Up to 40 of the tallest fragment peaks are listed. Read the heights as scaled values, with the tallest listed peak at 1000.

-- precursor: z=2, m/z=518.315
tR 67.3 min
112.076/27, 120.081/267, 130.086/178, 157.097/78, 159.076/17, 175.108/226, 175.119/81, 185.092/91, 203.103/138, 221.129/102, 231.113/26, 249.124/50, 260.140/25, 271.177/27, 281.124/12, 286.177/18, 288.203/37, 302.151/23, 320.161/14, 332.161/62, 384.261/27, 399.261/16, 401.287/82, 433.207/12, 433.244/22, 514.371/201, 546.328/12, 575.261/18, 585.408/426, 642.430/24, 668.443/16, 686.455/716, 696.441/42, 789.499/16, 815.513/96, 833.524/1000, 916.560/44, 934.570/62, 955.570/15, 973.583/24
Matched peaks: 175.119 (y1 +R), 288.203 (y2 +L), 401.287 (y3 +L), 514.371 (y4 +L), 585.408 (y5 +A), 686.455 (y6 +T), 833.524 (y7 +F), 934.570 (y8 +T), 203.103 (b2 +TT), 271.177 (y2-NH3), 384.261 (y3-NH3), 668.443 (y6-H2O), 815.513 (y7-H2O), 916.560 (y8-H2O), 185.092 (b2-H2O), 332.161 (b3-H2O), 433.207 (b4-H2O), 175.108 (a2), 221.129 (int TF-CO), 231.113 (int TF-H2O), 249.124 (int TF), 286.177 (int TAL), 302.151 (int FTA-H2O), 320.161 (int FTA), 399.261 (int TALL), 433.244 (int FTAL), 120.081 (imm F)
Peptide: TTFTALLLR
Reliability: 0.99
Mods: none
Chemical formula: C48H82N12O13
Theoretical neutral mass: 1034.6124 Da
Matched intensity: 89%
Backbone bonds with an ion: 8 of 8
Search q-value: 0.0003
Order not fixed by the main ion series: none

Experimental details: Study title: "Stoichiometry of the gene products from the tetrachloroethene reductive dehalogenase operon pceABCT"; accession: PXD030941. For digestion, trypsin was used. The spectra were recorded on Orbitrap Exploris 480.